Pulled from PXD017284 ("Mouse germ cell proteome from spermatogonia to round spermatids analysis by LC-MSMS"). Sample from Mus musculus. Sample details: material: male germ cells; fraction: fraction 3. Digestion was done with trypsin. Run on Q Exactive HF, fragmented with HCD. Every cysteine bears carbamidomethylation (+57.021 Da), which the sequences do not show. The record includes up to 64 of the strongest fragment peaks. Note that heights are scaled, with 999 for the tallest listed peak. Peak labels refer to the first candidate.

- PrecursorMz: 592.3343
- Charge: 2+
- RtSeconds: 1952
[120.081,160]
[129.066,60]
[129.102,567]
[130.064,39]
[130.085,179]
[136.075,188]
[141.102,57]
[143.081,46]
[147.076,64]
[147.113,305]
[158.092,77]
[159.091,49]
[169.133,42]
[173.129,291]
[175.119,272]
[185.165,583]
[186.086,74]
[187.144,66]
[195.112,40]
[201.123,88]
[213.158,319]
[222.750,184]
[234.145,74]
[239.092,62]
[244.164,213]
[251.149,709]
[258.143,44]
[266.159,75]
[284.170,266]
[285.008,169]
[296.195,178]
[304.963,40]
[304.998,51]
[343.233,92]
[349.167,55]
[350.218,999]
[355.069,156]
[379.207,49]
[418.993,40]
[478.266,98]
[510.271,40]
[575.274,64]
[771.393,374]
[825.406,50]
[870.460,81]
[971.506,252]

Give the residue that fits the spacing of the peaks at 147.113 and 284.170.
Gap 137.057: histidine (H), residue mass 137.059.

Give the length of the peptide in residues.
Residue count: 11.

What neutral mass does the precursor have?
1182.654 Da, i.e. (m/z − 1.00728) × 2.

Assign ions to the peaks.
147.113 -> y1, 284.170 -> y2, 771.393 -> y7, 870.460 -> y8, 971.506 -> y9, 213.158 -> b2, 129.102 -> y1-H2O, 130.085 -> y1-NH3, 266.159 -> y2-H2O, 296.195 -> b3-H2O, 510.271 -> b10-H2O++, 185.165 -> a2

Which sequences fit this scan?
LVTVSESALHK
Confidence: near certain, 99%

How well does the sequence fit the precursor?
Against the calculated m/z of 592.3377, the error is -5.7 ppm.